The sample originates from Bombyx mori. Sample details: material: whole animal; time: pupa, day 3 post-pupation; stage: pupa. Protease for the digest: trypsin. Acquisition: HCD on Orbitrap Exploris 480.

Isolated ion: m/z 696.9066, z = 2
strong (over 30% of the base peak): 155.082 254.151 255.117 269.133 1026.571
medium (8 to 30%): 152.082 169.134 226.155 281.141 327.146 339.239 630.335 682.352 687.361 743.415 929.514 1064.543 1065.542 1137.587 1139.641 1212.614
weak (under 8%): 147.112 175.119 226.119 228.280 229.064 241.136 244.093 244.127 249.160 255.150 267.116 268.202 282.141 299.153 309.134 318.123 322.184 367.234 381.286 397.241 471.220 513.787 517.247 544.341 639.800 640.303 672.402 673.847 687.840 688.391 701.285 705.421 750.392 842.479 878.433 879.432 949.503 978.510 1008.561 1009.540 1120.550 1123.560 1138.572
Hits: {"GPVLPSVILNNNR": "90%"}
PTMs: none
Molecular formula: C61H105N19O18
Calculated monoisotopic mass: 1391.7885 Da
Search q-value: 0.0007
Order taken from the database: G1-P2
What each peak is: {"155.082": "b2", "175.119": "y1", "226.155": "a3", "254.151": "b3", "339.239": "a4", "367.234": "b4", "397.241": "internal-VLPS", "513.787": "y9²⁺", "517.247": "y4", "630.335": "y5", "688.391": "precursor-NH3²⁺", "743.415": "y6", "842.479": "y7", "929.514": "y8", "1008.561": "y9-H2O", "1009.540": "y9-NH3", "1026.571": "y9", "1139.641": "y10"}